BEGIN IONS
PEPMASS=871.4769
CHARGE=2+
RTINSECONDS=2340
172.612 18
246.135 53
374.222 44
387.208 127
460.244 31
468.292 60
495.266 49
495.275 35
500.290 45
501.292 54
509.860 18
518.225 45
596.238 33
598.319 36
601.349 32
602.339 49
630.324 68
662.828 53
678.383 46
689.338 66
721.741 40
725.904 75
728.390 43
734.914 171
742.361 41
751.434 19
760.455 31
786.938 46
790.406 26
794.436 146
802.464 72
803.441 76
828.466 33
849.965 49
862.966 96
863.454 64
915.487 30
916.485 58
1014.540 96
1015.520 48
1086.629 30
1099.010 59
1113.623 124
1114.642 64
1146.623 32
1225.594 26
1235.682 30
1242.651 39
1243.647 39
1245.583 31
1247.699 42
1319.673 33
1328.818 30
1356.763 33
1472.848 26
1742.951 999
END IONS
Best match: C(cam)ILLEVVYRTPKNH 0.99
Chemical formula: C78H128N22O21S | Precursor mass error: +2.7 ppm | Share of listed intensity explained: 28% | Backbone bonds with an ion: 9 of 13 | Protein: DUF4377 domain-containing protein (D1632_17330, A0A3M7L5R5) | Observed mass: 1740.939 Da | Residues the ladder does not order: C1-I2, Y8-R9, P11-K12, N13-H14
Peak identities: 734.91 y12++, 387.21 b3, 1113.62 y9, 862.97 parent-NH3++, 1014.54 y8, 725.90 y12-H2O++, 495.27 y4, 678.38 y11++, 500.29 b4, 728.39 b6, 1247.70 b10, 1242.65 y10, 1243.65 y10 isotope, 1146.62 b9, 915.49 y7, 1472.85 b12

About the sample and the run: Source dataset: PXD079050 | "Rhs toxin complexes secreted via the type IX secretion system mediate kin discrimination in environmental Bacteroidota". The sample derives from Chryseobacterium nematophagum. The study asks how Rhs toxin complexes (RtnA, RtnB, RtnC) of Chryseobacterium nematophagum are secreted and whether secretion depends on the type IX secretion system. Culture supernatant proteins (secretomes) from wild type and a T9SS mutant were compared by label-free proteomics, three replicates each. Experimental condition: material: culture supernatant (secreted proteins); genotype: wild type; time: overnight culture; extract: TCA precipitation. For digestion, trypsin was used. Mass spectrometer: timsTOF HT.